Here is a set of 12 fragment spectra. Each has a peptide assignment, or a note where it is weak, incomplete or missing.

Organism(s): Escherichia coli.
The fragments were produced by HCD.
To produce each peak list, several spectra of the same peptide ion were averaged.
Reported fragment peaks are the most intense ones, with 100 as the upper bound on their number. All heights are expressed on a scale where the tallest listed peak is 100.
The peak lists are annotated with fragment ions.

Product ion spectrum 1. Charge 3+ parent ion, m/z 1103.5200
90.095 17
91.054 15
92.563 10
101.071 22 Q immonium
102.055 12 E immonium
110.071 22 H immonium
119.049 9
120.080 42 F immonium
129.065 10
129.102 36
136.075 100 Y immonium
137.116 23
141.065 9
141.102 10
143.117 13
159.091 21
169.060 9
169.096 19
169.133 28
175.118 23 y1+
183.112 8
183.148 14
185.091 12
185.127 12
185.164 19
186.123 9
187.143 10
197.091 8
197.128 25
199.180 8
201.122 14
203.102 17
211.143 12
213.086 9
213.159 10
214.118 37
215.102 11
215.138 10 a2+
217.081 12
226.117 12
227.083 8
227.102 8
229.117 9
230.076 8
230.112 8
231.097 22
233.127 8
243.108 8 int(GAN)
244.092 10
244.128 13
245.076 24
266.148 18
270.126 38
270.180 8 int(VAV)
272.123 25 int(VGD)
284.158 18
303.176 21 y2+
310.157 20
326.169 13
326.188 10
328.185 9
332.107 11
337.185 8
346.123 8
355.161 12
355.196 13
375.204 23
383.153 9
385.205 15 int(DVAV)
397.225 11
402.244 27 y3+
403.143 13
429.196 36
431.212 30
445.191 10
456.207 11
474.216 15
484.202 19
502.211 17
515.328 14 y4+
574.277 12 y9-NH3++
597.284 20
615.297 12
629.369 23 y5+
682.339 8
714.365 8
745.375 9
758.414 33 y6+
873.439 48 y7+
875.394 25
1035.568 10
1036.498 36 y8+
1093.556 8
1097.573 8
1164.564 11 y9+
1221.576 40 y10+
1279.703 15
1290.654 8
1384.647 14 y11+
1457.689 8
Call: LEGHEVGDKFDVAVGANDAYGQYDENLVQR
Certainty: fairly confident, 90%
Elemental formula: C143H214N40O51; Intensity explained: 34%; Protein match: FKBP-type peptidyl-prolyl cis-trans isomerase SlyD (slyD, P0A9K9); Species: Escherichia coli

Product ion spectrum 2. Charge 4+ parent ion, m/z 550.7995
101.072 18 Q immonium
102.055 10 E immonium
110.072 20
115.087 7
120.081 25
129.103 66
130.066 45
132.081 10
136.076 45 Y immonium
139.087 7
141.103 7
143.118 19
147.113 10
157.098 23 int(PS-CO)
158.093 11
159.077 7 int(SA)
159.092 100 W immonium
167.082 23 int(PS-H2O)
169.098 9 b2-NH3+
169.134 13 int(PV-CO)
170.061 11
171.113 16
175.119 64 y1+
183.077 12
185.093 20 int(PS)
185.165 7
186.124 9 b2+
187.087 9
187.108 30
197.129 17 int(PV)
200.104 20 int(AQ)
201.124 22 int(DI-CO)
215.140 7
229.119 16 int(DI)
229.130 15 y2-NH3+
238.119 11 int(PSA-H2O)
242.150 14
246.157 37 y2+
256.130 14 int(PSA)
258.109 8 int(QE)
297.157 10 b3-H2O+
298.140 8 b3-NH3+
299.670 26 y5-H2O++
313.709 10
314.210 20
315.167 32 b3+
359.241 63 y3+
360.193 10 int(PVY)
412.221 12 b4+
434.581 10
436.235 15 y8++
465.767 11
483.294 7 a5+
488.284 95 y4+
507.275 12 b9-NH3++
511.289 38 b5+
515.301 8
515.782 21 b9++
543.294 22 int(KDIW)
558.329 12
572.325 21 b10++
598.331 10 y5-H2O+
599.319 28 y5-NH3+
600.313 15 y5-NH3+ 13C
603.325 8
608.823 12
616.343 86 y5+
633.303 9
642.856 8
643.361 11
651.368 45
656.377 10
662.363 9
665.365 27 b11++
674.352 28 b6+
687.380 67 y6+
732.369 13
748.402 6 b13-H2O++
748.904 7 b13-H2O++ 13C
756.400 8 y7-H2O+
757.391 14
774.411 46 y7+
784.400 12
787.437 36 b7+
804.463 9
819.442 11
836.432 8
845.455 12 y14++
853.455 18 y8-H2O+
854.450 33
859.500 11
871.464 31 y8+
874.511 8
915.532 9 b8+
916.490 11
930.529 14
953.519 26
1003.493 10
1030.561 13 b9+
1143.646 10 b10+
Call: KGEPVYLKDIWPSAQEIAR
Certainty: confident, 99%
Elemental formula: C101H158N26O29; Intensity explained: 66%

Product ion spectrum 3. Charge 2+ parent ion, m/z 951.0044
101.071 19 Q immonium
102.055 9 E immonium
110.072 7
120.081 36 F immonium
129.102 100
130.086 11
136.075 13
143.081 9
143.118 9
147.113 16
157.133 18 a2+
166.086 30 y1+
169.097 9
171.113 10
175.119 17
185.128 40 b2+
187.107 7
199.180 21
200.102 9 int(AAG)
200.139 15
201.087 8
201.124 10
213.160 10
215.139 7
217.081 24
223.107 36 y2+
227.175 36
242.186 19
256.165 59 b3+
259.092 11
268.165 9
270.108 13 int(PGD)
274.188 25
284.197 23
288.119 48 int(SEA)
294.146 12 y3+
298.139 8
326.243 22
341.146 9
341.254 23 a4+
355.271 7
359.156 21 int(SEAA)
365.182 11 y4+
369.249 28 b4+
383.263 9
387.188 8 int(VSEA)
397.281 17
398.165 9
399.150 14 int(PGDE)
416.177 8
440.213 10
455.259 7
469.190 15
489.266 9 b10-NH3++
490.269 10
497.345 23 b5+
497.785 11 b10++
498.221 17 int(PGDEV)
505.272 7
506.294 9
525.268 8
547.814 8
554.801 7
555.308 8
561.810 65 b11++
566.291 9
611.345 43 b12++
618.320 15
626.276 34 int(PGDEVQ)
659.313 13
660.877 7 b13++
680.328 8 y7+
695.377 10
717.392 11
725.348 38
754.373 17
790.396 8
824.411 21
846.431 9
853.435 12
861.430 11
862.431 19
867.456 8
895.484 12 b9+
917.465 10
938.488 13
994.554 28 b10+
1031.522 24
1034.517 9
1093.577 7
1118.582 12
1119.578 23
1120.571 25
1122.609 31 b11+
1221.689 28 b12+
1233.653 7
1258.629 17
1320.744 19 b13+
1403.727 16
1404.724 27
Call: LAALKPGDEVQVVSEAAGF
Certainty: confident, 99%
Elemental formula: C85H137N21O28; Intensity explained: 44%; Protein match: Flavodoxin/ferredoxin--NADP reductase (fpr, P28861); Species: Escherichia coli

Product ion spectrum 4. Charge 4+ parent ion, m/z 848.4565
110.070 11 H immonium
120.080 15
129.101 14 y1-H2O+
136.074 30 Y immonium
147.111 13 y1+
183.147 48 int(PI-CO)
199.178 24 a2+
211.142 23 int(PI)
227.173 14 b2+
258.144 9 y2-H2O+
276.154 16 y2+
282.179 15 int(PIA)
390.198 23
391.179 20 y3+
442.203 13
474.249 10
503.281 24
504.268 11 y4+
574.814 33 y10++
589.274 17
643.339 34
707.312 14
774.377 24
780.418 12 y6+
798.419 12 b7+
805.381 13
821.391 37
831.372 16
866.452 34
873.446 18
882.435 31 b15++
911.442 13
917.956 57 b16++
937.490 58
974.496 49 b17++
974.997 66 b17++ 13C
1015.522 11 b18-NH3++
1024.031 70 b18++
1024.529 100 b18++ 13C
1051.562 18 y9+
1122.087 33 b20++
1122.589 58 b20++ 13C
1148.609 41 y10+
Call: LIEEEALKENTQEVHAIVPVPIASYLLN[Deamidated]EK
Certainty: fairly confident, 90%
Elemental formula: C153H248N36O50; Intensity explained: 70%; Protein match: Ribonuclease E (rne, P21513); Species: Escherichia coli

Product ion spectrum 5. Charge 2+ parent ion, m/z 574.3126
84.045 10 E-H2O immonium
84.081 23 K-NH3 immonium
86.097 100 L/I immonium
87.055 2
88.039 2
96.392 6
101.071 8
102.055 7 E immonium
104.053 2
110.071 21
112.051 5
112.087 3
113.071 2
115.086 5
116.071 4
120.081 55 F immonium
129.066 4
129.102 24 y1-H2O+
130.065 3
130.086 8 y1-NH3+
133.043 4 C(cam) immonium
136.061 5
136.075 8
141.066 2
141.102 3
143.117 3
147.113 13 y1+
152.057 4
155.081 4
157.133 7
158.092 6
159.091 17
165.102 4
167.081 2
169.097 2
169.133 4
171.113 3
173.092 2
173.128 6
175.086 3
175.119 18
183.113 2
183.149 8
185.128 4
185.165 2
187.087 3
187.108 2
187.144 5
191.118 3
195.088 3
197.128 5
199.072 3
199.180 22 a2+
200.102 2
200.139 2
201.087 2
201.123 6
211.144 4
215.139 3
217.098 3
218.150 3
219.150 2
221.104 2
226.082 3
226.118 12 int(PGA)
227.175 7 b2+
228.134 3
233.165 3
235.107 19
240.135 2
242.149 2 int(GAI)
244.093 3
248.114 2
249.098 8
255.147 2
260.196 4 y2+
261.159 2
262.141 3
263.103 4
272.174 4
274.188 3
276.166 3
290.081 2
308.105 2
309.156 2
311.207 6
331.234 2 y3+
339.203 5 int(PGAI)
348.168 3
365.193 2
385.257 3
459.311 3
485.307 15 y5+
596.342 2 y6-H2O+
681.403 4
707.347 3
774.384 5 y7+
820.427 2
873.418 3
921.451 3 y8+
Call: LLFC[Carbamidomethyl]EPGAIK
Certainty: confident, 99%
Elemental formula: C53H86N12O14S; Intensity explained: 49%

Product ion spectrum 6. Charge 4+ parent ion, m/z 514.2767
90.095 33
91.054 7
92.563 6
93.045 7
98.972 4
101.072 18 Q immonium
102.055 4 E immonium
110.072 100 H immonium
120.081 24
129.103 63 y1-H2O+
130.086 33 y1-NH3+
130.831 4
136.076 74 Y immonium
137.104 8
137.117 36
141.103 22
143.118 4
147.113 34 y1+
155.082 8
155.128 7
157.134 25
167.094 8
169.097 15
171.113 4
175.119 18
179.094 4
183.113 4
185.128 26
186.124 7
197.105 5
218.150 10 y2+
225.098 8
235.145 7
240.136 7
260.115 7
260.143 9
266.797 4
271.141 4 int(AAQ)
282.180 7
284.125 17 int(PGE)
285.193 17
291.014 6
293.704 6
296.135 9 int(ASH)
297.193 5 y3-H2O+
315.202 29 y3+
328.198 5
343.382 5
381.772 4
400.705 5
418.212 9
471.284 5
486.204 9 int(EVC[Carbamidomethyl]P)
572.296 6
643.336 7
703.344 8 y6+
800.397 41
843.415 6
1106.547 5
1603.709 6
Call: KIKAAQYVASHPGEVC[Carbamidomethyl]PAK
Certainty: tentative, 55%
Competing matches: KIKAAQYVASHGPEVC[Carbamidomethyl]PAK (doubtful, 5%); another sequence or form (tentative, 40%)

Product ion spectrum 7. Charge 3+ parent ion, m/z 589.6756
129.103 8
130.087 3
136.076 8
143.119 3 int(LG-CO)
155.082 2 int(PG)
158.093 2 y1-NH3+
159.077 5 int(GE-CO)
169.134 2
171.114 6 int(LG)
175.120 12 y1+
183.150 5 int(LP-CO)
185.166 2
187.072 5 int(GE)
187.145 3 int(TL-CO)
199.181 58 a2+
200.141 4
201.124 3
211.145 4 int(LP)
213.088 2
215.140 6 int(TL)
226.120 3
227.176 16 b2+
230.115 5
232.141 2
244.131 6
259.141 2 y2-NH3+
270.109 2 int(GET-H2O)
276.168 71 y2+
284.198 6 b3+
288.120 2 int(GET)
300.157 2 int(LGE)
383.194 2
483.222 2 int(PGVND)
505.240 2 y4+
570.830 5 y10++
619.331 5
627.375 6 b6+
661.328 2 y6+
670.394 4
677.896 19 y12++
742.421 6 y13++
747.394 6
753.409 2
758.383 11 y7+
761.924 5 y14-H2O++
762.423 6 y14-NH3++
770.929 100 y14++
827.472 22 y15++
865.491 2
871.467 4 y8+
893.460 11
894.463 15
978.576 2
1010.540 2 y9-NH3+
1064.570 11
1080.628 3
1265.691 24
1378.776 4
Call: LLGETLLRLPGVNDTR
Certainty: confident, 99%
Elemental formula: C77H135N23O24; Intensity explained: 74%; Protein match: Leucine-responsive regulatory protein (lrp, P0ACJ0); Species: Escherichia coli

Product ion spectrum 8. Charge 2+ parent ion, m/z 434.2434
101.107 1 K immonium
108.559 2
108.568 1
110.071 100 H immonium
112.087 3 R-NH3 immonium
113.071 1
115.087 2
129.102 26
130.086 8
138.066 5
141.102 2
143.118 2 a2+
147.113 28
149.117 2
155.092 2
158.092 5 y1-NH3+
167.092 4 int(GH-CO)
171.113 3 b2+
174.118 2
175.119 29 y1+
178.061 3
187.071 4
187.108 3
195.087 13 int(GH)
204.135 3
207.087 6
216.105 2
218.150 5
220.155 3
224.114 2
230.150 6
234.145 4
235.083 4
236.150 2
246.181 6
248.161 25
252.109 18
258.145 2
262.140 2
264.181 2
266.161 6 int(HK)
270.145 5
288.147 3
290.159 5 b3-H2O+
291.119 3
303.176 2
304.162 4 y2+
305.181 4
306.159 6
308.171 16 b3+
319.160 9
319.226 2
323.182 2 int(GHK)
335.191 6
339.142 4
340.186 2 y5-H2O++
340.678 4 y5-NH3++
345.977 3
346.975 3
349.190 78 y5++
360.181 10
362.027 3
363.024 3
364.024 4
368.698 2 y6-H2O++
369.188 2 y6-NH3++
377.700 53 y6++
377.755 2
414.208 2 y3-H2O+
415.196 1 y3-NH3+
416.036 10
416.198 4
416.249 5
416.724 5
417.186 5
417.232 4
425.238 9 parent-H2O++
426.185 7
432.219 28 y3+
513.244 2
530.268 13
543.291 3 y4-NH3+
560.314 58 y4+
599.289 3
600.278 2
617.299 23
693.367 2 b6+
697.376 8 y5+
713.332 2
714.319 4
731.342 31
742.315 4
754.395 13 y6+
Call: LGHKQER
Certainty: confident, 99%
Elemental formula: C36H62N14O11; Intensity explained: 55%; Protein match: Glucose-1-phosphate adenylyltransferase (glgC, P0A6V1); Species: Escherichia coli

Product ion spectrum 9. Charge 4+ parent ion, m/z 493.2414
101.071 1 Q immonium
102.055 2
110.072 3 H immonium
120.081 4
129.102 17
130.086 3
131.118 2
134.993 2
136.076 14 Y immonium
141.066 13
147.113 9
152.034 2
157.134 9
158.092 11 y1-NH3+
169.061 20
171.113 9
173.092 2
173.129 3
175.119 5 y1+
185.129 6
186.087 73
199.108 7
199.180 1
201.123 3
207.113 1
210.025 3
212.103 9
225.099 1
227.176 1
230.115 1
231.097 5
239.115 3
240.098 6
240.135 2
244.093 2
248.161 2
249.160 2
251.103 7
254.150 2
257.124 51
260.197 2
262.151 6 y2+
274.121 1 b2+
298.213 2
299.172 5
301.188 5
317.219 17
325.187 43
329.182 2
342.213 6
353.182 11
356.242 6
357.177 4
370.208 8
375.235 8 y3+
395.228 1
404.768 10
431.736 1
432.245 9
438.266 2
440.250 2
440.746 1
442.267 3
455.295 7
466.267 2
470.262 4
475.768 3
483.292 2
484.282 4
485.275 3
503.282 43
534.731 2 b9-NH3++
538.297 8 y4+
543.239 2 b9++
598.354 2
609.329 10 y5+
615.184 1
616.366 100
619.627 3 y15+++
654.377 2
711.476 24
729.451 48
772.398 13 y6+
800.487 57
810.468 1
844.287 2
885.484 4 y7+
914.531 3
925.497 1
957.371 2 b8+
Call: LC[Carbamidomethyl]SHDDTQKIYAYLSR
Certainty: fairly confident, 90%
Elemental formula: C85H132N24O28S; Intensity explained: 11%; Protein match: ATP-dependent 6-phosphofructokinase isozyme 2 (pfkB, P06999); Species: Escherichia coli

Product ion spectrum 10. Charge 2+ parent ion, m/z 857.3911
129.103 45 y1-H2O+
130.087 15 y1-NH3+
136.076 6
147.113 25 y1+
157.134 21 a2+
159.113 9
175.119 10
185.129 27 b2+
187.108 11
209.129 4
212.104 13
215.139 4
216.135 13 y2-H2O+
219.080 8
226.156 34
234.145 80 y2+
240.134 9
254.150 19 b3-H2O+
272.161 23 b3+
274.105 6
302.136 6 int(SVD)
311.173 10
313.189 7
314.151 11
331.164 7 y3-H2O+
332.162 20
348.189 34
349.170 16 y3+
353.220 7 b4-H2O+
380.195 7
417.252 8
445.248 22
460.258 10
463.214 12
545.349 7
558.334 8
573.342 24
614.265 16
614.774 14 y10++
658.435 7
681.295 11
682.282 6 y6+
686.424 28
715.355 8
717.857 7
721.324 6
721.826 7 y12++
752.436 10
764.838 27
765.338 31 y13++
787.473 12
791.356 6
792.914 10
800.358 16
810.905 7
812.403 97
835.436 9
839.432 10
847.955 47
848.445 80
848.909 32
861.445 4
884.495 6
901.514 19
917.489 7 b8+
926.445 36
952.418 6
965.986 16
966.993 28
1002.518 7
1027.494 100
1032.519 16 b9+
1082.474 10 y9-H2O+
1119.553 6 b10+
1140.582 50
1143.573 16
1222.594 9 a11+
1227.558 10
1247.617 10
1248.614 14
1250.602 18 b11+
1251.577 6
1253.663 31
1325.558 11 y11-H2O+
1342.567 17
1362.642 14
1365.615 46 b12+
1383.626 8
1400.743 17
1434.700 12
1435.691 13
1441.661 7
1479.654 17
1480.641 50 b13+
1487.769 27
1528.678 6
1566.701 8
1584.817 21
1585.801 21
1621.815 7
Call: LASVDQFRDSMDN[Deamidated]SK
Certainty: confident, 99%
Elemental formula: C70H112N20O28S; Intensity explained: 29%; Protein match: Energy-dependent translational throttle protein EttA (ettA, P0A9W3); Species: Escherichia coli

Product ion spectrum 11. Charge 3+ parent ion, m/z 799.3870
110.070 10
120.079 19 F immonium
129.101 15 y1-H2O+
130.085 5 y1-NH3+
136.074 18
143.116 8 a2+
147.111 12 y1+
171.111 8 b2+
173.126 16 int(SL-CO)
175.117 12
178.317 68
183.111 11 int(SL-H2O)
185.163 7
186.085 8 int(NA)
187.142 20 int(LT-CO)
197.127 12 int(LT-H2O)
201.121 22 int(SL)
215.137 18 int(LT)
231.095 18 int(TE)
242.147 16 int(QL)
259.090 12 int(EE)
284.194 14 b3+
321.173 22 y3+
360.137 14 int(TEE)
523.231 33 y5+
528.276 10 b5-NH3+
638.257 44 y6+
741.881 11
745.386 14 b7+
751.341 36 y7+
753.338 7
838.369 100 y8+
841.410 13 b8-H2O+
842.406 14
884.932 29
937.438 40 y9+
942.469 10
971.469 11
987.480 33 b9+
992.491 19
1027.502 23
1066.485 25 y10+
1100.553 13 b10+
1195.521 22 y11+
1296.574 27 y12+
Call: LGIFNAENQLTEEVSLDSDSSK
Certainty: confident, 99%
Elemental formula: C101H162N26O41; Intensity explained: 74%

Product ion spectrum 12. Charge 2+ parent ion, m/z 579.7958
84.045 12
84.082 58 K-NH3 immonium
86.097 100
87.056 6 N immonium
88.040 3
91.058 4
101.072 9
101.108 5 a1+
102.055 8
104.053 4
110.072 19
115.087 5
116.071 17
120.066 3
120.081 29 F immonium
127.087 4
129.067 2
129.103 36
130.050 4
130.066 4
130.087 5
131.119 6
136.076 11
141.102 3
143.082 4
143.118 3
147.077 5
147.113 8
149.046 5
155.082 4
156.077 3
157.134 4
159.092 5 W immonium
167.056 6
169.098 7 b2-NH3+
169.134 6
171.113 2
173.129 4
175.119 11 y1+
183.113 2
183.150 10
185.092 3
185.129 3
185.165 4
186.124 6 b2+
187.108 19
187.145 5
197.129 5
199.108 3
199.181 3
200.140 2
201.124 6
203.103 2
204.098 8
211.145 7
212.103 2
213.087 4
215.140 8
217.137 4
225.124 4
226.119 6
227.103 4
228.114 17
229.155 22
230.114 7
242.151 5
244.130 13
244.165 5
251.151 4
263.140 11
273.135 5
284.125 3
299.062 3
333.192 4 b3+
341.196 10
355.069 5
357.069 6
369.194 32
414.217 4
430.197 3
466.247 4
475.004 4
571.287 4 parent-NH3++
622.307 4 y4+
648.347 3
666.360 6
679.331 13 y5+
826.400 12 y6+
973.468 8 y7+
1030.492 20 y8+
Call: KGFFGWFNR
Certainty: confident, 99%
Elemental formula: C58H75N15O11; Intensity explained: 24%; Protein match: Multidrug efflux pump subunit AcrB (acrB, P31224); Species: Escherichia coli